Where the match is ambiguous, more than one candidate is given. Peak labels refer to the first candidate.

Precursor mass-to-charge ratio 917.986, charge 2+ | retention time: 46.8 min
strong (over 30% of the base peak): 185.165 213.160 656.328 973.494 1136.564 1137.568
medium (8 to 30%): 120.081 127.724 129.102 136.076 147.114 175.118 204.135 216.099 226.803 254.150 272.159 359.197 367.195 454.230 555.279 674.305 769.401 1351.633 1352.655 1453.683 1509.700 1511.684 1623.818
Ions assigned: y1 (147.114), y2 (204.135), y3 (367.195), y4 (454.230), y5 (555.279), y6 (656.328), y7 (769.401), y9 (973.494), y10 (1136.564), y12 (1351.633), y14 (1509.700), b2 (213.160), y1-H2O (129.102), a2 (185.165), internal SQ (216.099), internal LGT-H2O (254.150), internal LGT (272.159), Imm-F (120.081), Imm-Y (136.076), y10 isotope (1137.568)
Best candidate: LVLGTSQYGFITTSYGK
Confidence: near certain
Mods: none; Theoretical neutral mass: 1833.9513 Da; Intensity explained: 82%

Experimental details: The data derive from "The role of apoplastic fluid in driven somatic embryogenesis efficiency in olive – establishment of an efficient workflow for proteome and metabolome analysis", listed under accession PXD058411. The sample comes from Olea europaea subsp. europaea. Sample conditions: strain: cultivar Galega vulgar, embryogenic line; material: conditioned culture medium (secretome). Cleaved with trypsin. What were the spectra measured on? Orbitrap Exploris 240.